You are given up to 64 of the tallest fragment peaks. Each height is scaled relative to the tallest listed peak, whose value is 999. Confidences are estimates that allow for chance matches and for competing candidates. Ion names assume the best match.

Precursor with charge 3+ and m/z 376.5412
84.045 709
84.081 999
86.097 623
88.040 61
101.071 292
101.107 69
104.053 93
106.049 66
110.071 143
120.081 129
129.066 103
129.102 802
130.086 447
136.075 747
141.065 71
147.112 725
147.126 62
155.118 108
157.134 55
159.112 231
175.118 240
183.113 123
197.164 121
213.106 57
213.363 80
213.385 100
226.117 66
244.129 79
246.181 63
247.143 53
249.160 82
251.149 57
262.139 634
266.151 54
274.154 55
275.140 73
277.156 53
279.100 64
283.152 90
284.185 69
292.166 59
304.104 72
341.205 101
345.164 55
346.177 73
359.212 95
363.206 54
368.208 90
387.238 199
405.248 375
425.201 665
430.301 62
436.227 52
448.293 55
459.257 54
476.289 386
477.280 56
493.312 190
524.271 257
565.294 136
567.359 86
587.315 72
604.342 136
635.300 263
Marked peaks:
y1+ 147.112
y2+ 262.139
y3+ 425.201
y3++ 213.106
y4+ 524.271
b2+ 292.166
b3+ 405.248
b4+ 476.289
b5+ 604.342
y1-H2O+ 129.102
y1-NH3+ 130.086
y2-H2O+ 244.129
y5-NH3+ 635.300
b2-H2O+ 274.154
b2-NH3+ 275.140
b3-H2O+ 387.238
b4-NH3+ 459.257
b5-NH3+ 587.315
a1+ 101.107
a4+ 448.293
internal YI-CO 249.160
internal YI 277.156
immonium Q-NH3 84.045
immonium K-NH3 84.081
immonium L/I 86.097
immonium D 88.040
immonium Q 101.071
immonium Y 136.075
ID: KYIAQVYDK (99%)
Mods: none; Calculated mass: 1126.6023 Da; Error: -0.4 ppm; Intensity explained: 73%; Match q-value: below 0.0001; Precursor neutral mass: 1126.602 Da

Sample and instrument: Sample source (organism): Maribacter sp. MAR_2009_72. Conditions of this sample: strain: MAR_2009_72 (DSM 29384); material: cells; medium: HaHa_100V with 0.3 g/L casamino acids; treatment: galactose; dose: 2 g/L; time: harvest at OD600 0.25. The sample was digested using trypsin. The spectra come from Q Exactive HF, and fragmentation was by HCD.